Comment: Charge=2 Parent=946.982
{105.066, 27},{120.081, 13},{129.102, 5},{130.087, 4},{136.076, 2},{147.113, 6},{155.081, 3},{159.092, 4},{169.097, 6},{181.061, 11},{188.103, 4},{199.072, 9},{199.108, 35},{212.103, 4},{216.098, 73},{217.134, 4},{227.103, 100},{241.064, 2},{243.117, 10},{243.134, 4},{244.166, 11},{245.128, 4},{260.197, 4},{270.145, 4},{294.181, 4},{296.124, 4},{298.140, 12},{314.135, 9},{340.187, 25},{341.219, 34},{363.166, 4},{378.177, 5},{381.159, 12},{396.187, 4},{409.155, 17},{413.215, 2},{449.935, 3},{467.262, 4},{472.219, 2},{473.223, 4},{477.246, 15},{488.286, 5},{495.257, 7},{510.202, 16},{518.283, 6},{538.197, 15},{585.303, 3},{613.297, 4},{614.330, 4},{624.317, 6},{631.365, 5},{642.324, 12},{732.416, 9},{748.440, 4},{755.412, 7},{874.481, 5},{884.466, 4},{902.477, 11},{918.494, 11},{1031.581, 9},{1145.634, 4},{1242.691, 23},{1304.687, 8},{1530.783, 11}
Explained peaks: imm(F) at 120.08 | y_1-H2O at 129.10 | y_1-NH3 at 130.09 | y_1 at 147.11 | imm(W) at 159.09 | a_2 at 188.10 | b_2-NH3 at 199.07 | b_2 at 216.10 | y_2 at 260.20 | PES-H2O internal at 296.12 | PES internal at 314.14 | b_3 at 363.17 | TIEE internal at 473.22 | y_4 at 518.28 | PESWL internal at 613.30 | y_5 at 631.37 | y_6 at 732.42 | y_7 at 918.49 | y_8 at 1031.58 | y_10 at 1304.69 | y_12 at 1530.78
Top hit: SQFPESWLWTIEELK
Confidence: confident
Runners-up: none
Calculated mass: 1891.9356 Da | Explained intensity: 30% | Cleavages seen: 10 of 14 | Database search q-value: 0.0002 | Source protein: Complement C3 (C3, A0A9L0RG95) | Protein's organism: Equus caballus

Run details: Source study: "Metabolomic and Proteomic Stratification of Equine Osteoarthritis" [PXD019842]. Material from Equus caballus was analysed. Conditions of this sample: material: synovial fluid; extract: ProteoMiner depleted. Cleaved with trypsin. Spectra were acquired on Q Exactive.